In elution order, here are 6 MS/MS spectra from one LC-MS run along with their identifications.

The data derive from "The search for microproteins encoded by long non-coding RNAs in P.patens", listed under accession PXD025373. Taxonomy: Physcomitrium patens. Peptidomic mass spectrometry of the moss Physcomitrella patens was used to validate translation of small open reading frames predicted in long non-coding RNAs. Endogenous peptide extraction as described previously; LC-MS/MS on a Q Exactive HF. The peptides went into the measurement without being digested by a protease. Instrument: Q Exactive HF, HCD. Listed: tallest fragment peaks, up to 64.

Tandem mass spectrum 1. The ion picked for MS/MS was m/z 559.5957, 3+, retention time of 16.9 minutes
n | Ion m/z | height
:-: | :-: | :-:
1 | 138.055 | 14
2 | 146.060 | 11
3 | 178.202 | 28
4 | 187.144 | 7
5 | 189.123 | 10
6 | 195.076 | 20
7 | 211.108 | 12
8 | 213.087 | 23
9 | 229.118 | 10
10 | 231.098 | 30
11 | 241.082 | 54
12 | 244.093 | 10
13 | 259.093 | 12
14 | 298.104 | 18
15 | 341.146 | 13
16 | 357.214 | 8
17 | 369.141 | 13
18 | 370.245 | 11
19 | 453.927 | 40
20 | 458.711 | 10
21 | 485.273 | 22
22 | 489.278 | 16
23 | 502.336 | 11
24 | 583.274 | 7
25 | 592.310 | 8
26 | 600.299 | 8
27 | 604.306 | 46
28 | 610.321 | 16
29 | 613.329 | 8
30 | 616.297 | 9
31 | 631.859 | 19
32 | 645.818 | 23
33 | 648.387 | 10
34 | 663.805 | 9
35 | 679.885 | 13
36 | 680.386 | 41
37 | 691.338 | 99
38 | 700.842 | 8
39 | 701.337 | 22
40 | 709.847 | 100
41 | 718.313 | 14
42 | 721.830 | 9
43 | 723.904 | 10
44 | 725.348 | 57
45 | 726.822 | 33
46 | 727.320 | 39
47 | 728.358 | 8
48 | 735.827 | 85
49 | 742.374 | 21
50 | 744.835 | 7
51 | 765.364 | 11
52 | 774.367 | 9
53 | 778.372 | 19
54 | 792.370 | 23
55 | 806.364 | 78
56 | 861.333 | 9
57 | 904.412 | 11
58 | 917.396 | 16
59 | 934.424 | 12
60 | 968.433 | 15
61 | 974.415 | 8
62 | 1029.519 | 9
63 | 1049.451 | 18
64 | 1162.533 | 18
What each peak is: 189.123 y2 +LG; 489.278 y5 +RSG; 604.306 y6 +D; 691.338 y7 +S; 806.364 y8 +D; 934.424 y9 +Q; 1049.451 y10 +D; 1162.533 y11 +L; 645.818 y12(2+) +K; 709.847 y14(2+) +GA; 774.367 y15(2+) +E; 259.093 b2 +EE; 744.835 b14(2+); 917.396 y9-17; 458.711 y9-18(2+); 700.842 y14-18(2+); 701.337 y14-17(2+); 765.364 y15-18(2+); 241.082 b2-18; 298.104 b3-18; 369.141 b4-18; 610.321 b6-18; 725.348 b7-18; 968.433 b9-18; 663.805 b12-18(2+); 735.827 b14-18(2+); 792.370 b15-18(2+); 231.098 a2; 229.118 int. LD; 244.093 int. DQ; 357.214 int. KLD; 370.245 int. GAKL; 485.273 int. KLDQ
Suggested sequence: EEGAKLDQDSDRSGLG
Confidence in the match: 0.99
Calculated monoisotopic mass: 1675.7649 Da | Precursor mass error: +0.2 ppm | Bonds covered: 11 of 15

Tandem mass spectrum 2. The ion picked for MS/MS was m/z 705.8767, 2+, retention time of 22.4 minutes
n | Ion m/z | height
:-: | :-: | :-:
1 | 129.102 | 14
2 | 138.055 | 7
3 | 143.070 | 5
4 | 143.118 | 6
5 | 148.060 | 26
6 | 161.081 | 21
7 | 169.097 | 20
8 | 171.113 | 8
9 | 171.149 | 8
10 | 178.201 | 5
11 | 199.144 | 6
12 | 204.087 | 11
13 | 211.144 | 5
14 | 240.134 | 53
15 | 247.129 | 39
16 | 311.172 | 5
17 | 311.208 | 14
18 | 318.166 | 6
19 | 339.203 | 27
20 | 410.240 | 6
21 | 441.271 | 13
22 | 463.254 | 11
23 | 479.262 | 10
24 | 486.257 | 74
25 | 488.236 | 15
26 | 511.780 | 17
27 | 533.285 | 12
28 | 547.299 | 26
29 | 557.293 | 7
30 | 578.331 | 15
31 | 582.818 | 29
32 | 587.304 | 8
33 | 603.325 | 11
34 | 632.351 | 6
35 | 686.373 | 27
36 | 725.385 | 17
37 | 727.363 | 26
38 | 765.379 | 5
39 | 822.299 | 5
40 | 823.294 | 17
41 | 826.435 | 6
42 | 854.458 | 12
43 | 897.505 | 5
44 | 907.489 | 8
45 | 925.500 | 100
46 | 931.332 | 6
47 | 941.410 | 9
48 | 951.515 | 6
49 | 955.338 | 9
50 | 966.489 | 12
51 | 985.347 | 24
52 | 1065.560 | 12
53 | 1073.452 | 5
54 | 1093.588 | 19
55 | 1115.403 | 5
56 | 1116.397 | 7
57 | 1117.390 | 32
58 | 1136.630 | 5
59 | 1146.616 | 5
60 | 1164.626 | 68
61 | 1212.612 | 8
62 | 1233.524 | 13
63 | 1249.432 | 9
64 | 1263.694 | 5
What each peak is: 148.060 y1 +E; 247.129 y2 +V; 318.166 y3 +A; 486.257 y5 +PA; 557.293 y6 +A; 725.385 y8 +PA; 1212.612 y12; 199.144 b2 +VV; 686.373 b6; 854.458 b8 +PA; 925.500 b9 +A; 463.254 b9(2+); 511.780 b10(2+) +P; 1093.588 b11 +A; 547.299 b11(2+); 1164.626 b12 +A; 582.818 b12(2+); 1263.694 b13 +V; 632.351 b13(2+); 907.489 b9-18; 1146.616 b12-18; 171.149 a2; 897.505 a9; 1136.630 a12; 143.118 int. AV-28; 169.097 int. PA; 171.113 int. AV; 240.134 int. PAA; 311.172 int. AAPA; 339.203 int. PAAV; 479.262 int. PAAPAA; 488.236 int. KTEE
Suggested sequence: VVKTEEPAAPAAVE
Confidence in the match: 0.99
Calculated monoisotopic mass: 1409.7402 Da | Precursor mass error: -1.0 ppm | Bonds covered: 8 of 13

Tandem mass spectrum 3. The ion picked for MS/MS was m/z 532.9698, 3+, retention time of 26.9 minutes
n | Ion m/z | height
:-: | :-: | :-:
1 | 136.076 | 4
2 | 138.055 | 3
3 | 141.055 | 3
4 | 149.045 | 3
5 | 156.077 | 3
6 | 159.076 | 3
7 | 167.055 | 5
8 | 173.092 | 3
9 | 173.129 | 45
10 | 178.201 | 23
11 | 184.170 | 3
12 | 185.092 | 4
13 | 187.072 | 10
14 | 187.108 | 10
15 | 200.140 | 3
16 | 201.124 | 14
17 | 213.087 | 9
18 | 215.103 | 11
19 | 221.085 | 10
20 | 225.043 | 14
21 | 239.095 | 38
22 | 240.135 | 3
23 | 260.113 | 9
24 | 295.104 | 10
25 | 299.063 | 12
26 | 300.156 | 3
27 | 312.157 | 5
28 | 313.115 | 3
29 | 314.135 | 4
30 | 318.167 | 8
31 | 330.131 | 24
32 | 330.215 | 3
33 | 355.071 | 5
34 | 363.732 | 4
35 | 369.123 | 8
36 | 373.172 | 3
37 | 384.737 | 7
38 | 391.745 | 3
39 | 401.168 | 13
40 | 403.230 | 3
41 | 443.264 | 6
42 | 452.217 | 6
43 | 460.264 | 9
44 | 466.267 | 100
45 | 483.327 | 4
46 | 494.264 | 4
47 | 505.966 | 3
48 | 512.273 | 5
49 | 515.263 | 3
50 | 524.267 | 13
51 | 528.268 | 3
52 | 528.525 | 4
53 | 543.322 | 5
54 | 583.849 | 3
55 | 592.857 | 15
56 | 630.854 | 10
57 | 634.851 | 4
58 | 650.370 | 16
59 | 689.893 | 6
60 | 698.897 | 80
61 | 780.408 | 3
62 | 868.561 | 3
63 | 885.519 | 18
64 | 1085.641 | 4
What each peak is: 403.230 y4; 330.215 y6(2+) +KK; 885.519 y8 +PE; 443.264 y8(2+); 1085.641 y10 +SL; 543.322 y10(2+); 592.857 y11(2+) +V; 650.370 y12(2+) +D; 698.897 y13(2+) +P; 466.267 y13(3+); 201.124 b2 +SL; 512.273 b5 +PDV; 583.849 y11-18(2+); 689.893 y13-18(2+); 494.264 b5-18; 173.129 a2; 312.157 int. PDV
Suggested sequence: SLPDVSLPEKKAGQK
Confidence in the match: 0.99
Calculated monoisotopic mass: 1595.8883 Da | Precursor mass error: -0.4 ppm | Bonds covered: 7 of 14

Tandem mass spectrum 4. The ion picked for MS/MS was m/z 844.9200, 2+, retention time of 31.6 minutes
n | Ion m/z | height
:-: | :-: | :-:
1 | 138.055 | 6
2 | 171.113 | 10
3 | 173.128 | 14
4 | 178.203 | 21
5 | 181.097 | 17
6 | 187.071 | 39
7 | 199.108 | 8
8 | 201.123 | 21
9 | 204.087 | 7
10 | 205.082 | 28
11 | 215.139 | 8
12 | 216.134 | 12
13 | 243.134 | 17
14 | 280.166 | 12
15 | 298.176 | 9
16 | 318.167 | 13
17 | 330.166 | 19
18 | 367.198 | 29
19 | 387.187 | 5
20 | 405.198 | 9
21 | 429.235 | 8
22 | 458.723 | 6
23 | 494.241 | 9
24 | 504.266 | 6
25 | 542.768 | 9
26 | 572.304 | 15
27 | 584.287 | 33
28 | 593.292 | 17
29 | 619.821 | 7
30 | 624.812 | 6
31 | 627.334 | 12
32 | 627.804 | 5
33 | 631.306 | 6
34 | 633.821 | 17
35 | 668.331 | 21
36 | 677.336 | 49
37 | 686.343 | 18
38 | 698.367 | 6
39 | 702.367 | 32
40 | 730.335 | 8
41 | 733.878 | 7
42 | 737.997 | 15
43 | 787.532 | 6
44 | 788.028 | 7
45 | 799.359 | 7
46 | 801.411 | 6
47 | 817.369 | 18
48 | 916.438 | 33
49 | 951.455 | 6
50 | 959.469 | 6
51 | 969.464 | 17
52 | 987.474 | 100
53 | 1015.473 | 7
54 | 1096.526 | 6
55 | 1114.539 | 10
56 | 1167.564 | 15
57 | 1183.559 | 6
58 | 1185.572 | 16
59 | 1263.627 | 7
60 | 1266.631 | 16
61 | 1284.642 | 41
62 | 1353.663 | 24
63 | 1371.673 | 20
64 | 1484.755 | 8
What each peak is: 205.082 y2 +EG; 318.167 y3 +L; 405.198 y4 +S; 504.266 y5 +V; 702.367 y7 +PT; 959.469 y10 +ADA; 171.113 b2 +AV; 572.304 b6; 801.411 b9 +GTA; 916.438 b10 +D; 458.723 b10(2+); 987.474 b11 +A; 494.241 b11(2+); 542.768 b12(2+) +P; 1185.572 b13 +T; 593.292 b13(2+); 1284.642 b14 +V; 1371.673 b15 +S; 686.343 b15(2+); 1484.755 b16 +L; 187.071 y2-18; 387.187 y4-18; 969.464 b11-18; 1167.564 b13-18; 584.287 b13-18(2+); 1266.631 b14-18; 633.821 b14-18(2+); 1353.663 b15-18; 677.336 b15-18(2+); 733.878 b16-18(2+); 173.128 int. TV-28; 181.097 int. PT-18; 199.108 int. PT; 201.123 int. TV; 215.139 int. LE-28; 216.134 int. SK; 243.134 int. LE; 280.166 int. PTV-18; 298.176 int. PTV; 330.166 int. SLE; 429.235 int. VSLE; 627.334 int. PTVSLE
Suggested sequence: AVSKGEGTADAPTVSLEG
Confidence in the match: 0.99
Calculated monoisotopic mass: 1687.8265 Da | Precursor mass error: -0.6 ppm | Bonds covered: 11 of 17

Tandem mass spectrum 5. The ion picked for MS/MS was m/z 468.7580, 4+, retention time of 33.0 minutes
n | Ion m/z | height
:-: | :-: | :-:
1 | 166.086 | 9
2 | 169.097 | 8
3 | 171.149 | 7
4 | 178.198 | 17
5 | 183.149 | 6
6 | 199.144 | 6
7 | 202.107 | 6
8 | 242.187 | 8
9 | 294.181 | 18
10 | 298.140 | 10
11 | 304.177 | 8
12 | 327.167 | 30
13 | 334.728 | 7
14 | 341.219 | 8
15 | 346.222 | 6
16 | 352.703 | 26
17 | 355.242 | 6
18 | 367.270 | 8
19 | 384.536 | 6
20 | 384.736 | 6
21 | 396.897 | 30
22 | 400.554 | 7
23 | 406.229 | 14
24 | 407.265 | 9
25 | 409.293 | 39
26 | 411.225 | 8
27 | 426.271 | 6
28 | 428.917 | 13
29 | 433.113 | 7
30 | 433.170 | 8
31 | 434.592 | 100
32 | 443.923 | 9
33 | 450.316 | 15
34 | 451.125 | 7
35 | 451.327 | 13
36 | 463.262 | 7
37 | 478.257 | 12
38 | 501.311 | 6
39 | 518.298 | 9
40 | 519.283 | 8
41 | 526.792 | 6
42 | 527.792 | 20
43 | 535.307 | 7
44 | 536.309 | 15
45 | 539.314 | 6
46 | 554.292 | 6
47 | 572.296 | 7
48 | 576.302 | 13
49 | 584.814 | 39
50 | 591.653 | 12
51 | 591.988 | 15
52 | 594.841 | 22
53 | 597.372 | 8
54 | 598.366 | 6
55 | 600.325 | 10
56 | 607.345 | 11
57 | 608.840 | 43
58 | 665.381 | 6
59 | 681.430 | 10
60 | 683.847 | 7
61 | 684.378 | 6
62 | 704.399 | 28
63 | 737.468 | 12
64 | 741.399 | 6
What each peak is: 166.086 y1 +F; 294.181 y2 +K; 407.265 y3 +L; 536.309 y4 +E; 607.345 y5 +A; 304.177 y5(2+); 704.399 y6 +P; 352.703 y6(2+); 591.653 y16(3+); 684.378 b6; 741.399 b7 +G; 527.792 b10(2+) +KNA; 584.814 b11(2+) +N; 518.298 y4-18; 519.283 y4-17; 576.302 b11-17(2+); 298.140 int. PAE; 411.225 int. PAEL; 591.988 y16(3+)+i
Suggested sequence: VNNRSIGKNANPAELKF
Confidence in the match: 0.99
Calculated monoisotopic mass: 1871.0013 Da | Precursor mass error: +0.8 ppm | Bonds covered: 10 of 16

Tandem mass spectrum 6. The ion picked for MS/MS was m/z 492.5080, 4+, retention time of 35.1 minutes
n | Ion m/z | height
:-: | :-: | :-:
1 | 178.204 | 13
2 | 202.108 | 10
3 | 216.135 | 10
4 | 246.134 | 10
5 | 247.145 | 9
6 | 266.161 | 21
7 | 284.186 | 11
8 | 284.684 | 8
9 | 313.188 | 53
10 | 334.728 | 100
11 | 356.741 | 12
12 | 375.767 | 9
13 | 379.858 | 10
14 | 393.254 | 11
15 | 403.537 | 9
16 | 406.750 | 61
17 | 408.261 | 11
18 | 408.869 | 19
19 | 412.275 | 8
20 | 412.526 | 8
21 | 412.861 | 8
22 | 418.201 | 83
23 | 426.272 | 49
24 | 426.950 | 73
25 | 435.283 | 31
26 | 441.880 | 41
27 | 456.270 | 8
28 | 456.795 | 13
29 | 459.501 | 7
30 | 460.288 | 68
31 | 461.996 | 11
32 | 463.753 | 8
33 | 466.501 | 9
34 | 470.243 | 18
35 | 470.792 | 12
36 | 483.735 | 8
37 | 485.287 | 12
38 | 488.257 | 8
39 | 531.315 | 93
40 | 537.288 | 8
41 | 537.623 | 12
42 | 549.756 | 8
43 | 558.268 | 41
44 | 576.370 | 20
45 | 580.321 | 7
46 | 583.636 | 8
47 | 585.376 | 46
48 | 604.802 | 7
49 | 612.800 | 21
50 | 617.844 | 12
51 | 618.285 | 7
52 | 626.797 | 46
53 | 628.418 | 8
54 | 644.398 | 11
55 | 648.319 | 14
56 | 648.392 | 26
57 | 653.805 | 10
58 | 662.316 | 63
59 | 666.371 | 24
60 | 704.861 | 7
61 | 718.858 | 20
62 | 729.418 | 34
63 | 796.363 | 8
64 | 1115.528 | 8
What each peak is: 531.315 y5; 266.161 y5(2+); 644.398 y6 +I; 537.288 y16(3+); 463.753 y18(4+) +NK; 1115.528 b11; 558.268 b11(2+); 626.797 b12(2+) +H; 418.201 b12(3+); 662.316 b13(2+) +A; 441.880 b13(3+); 718.858 b14(2+) +I; 583.636 b17(3+) +PSK; 549.756 b11-17(2+); 618.285 b12-17(2+); 653.805 b13-17(2+); 488.257 p-17(4+); 313.188 int. PSK; 426.272 int. IPSK; 537.623 y16(3+)+i
Suggested sequence: DNKADMARAAAHAIPSKIS
Confidence in the match: 0.90
Calculated monoisotopic mass: 1966.0054 Da | Precursor mass error: -1.3 ppm | Bonds covered: 7 of 18